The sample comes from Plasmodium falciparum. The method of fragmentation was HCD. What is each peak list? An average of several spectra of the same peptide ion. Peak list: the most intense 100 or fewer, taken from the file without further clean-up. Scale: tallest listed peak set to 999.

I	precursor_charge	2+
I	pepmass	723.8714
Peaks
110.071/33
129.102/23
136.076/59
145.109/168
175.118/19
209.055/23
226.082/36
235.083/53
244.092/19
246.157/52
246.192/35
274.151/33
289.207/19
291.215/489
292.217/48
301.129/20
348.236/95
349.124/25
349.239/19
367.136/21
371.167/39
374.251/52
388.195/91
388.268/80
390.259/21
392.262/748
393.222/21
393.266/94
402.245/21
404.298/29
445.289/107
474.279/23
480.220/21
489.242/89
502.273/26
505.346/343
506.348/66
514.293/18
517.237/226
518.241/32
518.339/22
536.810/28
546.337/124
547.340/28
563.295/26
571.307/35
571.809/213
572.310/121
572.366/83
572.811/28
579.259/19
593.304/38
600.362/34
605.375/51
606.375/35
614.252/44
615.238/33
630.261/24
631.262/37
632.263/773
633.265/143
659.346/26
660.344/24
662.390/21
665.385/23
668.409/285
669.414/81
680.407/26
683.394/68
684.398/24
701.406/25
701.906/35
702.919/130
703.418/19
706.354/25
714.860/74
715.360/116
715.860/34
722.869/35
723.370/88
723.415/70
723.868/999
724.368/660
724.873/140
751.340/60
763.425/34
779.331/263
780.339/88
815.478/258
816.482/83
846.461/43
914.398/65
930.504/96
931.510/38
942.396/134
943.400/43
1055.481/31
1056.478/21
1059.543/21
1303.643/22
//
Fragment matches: 136.076 = imm(Y); 145.109 = tag ion; 226.082 = NE-H2O internal; 244.092 = NE internal; 246.157 = a1; 274.151 = b1; 291.215 = y1; 292.217 = y1 iso1; 371.167 = b2-NH3; 374.251 = y2-H2O; 388.195 = b2; 392.262 = y2; 393.266 = y2 iso1; 489.242 = a3; 505.346 = y3; 506.348 = y3 iso1; 517.237 = b3; 518.241 = b3 iso1; 614.252 = b4-H2O; 615.238 = b4-NH3; 632.263 = b4; 633.265 = b4 iso1; 668.409 = y4; 669.414 = y4 iso1; 714.860 = prec-H2O++; 715.360 = prec-NH3++; 715.860 = prec-NH3++ iso1; 723.868 = prec++; 724.368 = prec++ iso1; 724.873 = prec++ iso2; 751.340 = a5; 779.331 = b5; 780.339 = b5 iso1; 815.478 = y5; 816.482 = y5 iso1; 914.398 = a6; 930.504 = y6; 931.510 = y6 iso1; 942.396 = b6; 943.400 = b6 iso1; 1055.481 = b7; 1056.478 = b7 iso1; 1059.543 = y7
Peptide call: (+144.10)-ENEDFYITK(+144.10) (0.99)
Chemical formula: C60[13C]6H99N13[15N]2O21; Explained intensity: 75%; Bond coverage: 8 of 8; Order taken from the database: none